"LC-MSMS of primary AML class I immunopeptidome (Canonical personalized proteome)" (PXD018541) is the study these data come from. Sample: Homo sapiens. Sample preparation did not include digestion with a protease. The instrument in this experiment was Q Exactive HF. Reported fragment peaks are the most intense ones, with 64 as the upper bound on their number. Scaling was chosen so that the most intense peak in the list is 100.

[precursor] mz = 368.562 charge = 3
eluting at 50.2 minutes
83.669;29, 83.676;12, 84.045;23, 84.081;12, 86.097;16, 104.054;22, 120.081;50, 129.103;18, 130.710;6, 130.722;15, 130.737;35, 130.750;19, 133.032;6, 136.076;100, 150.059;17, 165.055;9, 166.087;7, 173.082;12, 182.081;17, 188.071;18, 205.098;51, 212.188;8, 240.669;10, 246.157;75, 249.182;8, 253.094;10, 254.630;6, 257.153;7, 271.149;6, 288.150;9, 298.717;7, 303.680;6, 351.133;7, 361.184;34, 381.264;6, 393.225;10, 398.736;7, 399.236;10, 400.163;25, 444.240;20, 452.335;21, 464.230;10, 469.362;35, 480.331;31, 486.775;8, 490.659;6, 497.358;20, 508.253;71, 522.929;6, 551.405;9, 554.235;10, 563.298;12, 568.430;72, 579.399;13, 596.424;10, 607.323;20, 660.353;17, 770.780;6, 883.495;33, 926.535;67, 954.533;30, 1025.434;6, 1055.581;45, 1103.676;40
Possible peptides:
1. KRLVVFDAR (99%)
Modifications: none
Matched intensity: 39%
Cleavages seen: 4 of 8
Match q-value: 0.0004
Protein: DNA-directed RNA polymerases I, II, and III subunit RPABC4 (POLR2K, P53803)
Position in protein: 50-58
Taxon: Homo sapiens
Precursor neutral mass: 1102.664 Da
Order not fixed by the main ion series: K1-V4, A8-R9
Fragment annotation: y2+ (246.157), a5+ (568.430), y4+ (508.253), immonium F (120.081), parent+ (1103.676), a4+ (469.362), y3+ (361.184), b4-NH3+ (480.331), y5+ (607.323), b4+ (497.358), immonium L/I (86.097), b5-NH3+ (579.399), immonium K-NH3 (84.081), b5+ (596.424), b4-NH3++ (240.669), b4++ (249.182), b5++ (298.717), b3-NH3+ (381.264), y4++ (254.630)
Looks chimeric with: MRVGPVRSAM/3 at m/z 368.53, with y1+ (150.059), b2+ (288.150), b4+ (444.240), y4+ (464.230), y5+ (563.298), y6+ (660.353), b8+ (883.495), b9+ (954.533)